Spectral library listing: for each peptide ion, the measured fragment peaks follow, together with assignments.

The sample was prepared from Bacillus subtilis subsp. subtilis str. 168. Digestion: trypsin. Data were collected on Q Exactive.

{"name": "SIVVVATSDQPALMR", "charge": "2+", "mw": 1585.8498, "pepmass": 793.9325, "ions": [[101.776, 4], [108.079, 4], [129.104, 5], [132.196, 4], [135.970, 4], [142.817, 4], [171.150, 20, "internal VV-CO"], [173.129, 35, "a2"], [174.057, 4], [175.119, 9, "y1"], [192.070, 4], [199.145, 19, "internal VV"], [201.123, 74, "b2"], [243.914, 4], [255.171, 10], [270.184, 5, "internal VVA"], [272.160, 6, "internal VAT"], [282.181, 11, "b3-H2O"], [300.192, 100, "b3"], [381.251, 5, "b4-H2O"], [399.262, 29, "b4"], [448.170, 4], [587.333, 31, "y5"], [715.391, 28, "y6"], [830.420, 12, "y7"], [917.445, 21, "y8"], [1018.499, 41, "y9"], [1089.536, 45, "y10"], [1090.525, 20], [1188.594, 37, "y11"], [1287.657, 6]]}
Confidence: confident

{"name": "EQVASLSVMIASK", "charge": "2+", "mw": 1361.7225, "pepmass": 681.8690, "ions": [[101.072, 22, "Q immonium"], [102.056, 27, "a1"], [120.081, 37], [129.066, 67], [129.102, 14, "y1-H2O"], [130.087, 7, "y1-NH3"], [136.076, 23], [145.097, 56], [147.113, 20, "y1"], [171.114, 9, "internal VA"], [173.092, 24], [175.119, 24], [210.251, 10], [210.269, 19], [210.287, 17], [210.307, 12], [212.103, 9], [234.146, 21, "y2"], [240.098, 100, "b2-H2O"], [258.109, 52, "b2"], [270.147, 8], [303.214, 19], [305.183, 24, "y3"], [311.171, 25], [339.167, 58, "b3-H2O"], [357.178, 13, "b3"], [410.206, 12, "b4-H2O"], [418.264, 9, "y4"], [418.632, 7], [549.302, 20, "y5"], [735.404, 23, "y7"], [737.362, 15], [935.527, 13, "y9"], [1006.562, 37, "y10"]]}
Confidence: confident

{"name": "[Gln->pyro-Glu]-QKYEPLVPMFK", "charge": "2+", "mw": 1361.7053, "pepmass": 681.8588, "ions": [[101.072, 3, "Q immonium"], [102.055, 6, "E immonium"], [110.072, 3], [119.271, 3], [120.081, 15, "F immonium"], [129.102, 57, "y1-H2O"], [130.086, 10, "y1-NH3"], [136.076, 21, "Y immonium"], [145.097, 5], [147.112, 17, "y1"], [152.035, 3], [169.060, 11], [173.092, 8], [173.128, 6], [175.119, 8], [183.074, 3], [183.114, 3], [183.148, 6, "internal PL-CO"], [185.165, 9], [186.087, 11], [197.127, 5, "internal VP"], [201.087, 4], [201.124, 4], [204.135, 8], [211.144, 12, "internal PL"], [214.118, 5], [222.123, 13, "b2-H2O"], [229.100, 9, "internal PM"], [240.134, 32, "b2"], [265.116, 4, "internal YE-CO"], [276.170, 5, "y2-H2O"], [293.113, 5, "internal YE"], [294.182, 26, "y2"], [303.215, 4], [310.210, 3, "internal PLV"], [351.165, 11], [375.205, 5, "a3"], [376.167, 6, "internal PMF"], [385.189, 21, "b3-H2O"], [403.196, 17, "b3"], [497.216, 4], [504.248, 5, "a4"], [514.224, 3, "b4-H2O"], [522.275, 100, "y4"], [532.239, 13, "b4"], [585.303, 3], [621.335, 4, "y5"], [813.445, 4, "a7"], [831.481, 42, "y7"], [841.442, 9, "b7"]]}
Confidence: confident

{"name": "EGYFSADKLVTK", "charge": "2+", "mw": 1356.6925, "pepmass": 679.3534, "ions": [[120.081, 51, "F immonium"], [120.717, 4], [129.102, 30, "y1-H2O"], [130.086, 13, "y1-NH3"], [136.076, 100, "Y immonium"], [147.113, 16, "y1"], [149.645, 4], [183.966, 4], [187.072, 19, "b2"], [211.404, 23], [248.161, 23, "y2"], [250.497, 7], [304.130, 11], [320.125, 5], [332.126, 9, "b3-H2O"], [493.313, 5], [515.273, 8], [588.411, 6, "y5"], [774.452, 5], [861.502, 14, "y8"], [1008.565, 12, "y9"]]}
Confidence: confident